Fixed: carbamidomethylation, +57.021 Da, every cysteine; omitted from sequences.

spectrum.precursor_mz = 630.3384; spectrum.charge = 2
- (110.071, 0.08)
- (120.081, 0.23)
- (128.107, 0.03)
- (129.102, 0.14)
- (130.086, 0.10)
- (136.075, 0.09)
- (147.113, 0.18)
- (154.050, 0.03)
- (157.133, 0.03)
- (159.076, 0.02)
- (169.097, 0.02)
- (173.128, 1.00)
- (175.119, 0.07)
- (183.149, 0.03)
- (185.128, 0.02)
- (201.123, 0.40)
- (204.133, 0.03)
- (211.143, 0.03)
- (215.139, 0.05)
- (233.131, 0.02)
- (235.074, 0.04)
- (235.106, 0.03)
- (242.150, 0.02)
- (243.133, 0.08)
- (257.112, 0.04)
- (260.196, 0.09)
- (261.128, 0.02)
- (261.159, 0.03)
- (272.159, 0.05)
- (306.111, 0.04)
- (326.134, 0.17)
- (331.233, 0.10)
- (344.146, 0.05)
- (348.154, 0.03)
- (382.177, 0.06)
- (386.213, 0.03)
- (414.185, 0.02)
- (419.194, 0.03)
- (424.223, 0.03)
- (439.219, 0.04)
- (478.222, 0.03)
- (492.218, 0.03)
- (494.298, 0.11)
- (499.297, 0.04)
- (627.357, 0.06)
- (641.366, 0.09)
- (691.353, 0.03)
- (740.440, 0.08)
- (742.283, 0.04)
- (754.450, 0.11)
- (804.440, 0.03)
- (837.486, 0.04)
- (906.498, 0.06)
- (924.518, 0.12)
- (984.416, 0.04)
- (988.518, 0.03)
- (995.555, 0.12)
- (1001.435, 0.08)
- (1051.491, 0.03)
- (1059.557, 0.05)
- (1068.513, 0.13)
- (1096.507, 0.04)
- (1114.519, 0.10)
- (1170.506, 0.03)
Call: SLASM(ox)LFYALK
Confidence in the match: confident, 99%
Formula: C59H94N12O16S
Calculated mass: 1258.6631 Da
Share of listed intensity explained: 67%
Cleavages seen: 8 of 10
Neutral mass: 1258.662 Da
Termini: one end was not made by the enzyme
Interpreted peaks: imm F 120.08; y1-H2O 129.10; y1-NH3 130.09; imm Y 136.08; y1 147.11; int(LA-CO) 157.13; int(AS) 159.08; a2 173.13; int(LA) 185.13; b2 201.12; int(M(ox)L-CO) 233.13; int(SM(ox)) 235.07; int(YA) 235.11; y2 260.20; int(M(ox)L) 261.13; int(LF) 261.16; b3 272.16; int(ASM(ox)) 306.11; y3 331.23; int(FYA) 382.18; int(LASM(ox)) 419.19; int(LFY) 424.22; y4 494.30; y5 641.37; y6 754.45; y7-CH4SO 837.49; y8-CH4SO 924.52; y8 988.52; y9-CH4SO 995.56; y9 1059.56

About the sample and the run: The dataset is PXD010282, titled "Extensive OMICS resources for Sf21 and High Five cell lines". The study's record names Spodoptera frugiperda and Trichoplusia ni. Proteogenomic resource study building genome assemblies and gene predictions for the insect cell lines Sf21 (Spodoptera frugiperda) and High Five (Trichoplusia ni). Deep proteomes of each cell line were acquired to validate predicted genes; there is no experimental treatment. Conditions of this sample: strain: Sf21; material: cells; extract: tryptic peptides, high pH reversed-phase prefractionated; method: MaxQuant Andromeda peak list, HCD FTMS. The protease used was trypsin. Multiply charged fragments may be listed at their singly charged m/z, since the data were charge-deconvoluted.